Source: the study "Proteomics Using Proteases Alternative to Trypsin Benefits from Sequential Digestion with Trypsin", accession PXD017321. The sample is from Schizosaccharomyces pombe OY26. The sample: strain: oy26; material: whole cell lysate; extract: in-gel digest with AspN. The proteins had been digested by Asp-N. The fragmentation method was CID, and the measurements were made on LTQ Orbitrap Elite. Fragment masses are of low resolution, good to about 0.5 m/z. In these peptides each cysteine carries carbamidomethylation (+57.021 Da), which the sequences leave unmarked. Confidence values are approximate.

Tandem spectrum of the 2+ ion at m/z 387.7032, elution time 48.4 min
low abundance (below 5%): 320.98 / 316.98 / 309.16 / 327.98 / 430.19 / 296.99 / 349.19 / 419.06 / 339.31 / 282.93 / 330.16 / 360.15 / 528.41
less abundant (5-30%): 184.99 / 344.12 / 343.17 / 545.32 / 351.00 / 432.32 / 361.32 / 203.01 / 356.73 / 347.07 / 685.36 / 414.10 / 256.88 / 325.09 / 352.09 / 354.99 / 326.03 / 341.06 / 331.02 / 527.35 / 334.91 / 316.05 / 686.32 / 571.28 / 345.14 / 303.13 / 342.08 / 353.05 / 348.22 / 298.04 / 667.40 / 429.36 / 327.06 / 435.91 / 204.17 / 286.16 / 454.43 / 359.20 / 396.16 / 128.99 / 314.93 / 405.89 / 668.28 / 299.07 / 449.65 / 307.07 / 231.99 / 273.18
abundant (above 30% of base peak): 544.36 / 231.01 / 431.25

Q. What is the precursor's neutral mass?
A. Evaluating 2 × (m/z − 1.00728) gives 773.392 Da.

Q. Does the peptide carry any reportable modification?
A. No.

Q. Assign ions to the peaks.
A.
303.13  y3 +VNA
431.25  y4 +K
544.36  y5 +L
330.16  y6++ +D
231.01  b2 +DD
344.12  b3 +L
571.28  b5 +KV
685.36  b6 +N
527.35  y5-NH3
667.40  b6-H2O
203.01  a2
316.05  a3
432.32  y4 13C
528.41  y5-NH3 13C
545.32  y5 13C

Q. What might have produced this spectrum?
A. DDLKVNA (prob. 99%)

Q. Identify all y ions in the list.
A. y3, y4, y5 and y6.

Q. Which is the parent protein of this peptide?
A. Acetyl-CoA carboxylase (cut6, P78820), residues 111 to 117.

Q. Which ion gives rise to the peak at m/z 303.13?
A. m/z 303.13 is labelled y3, which refers to the last 3 residues (VNA), charge 1+.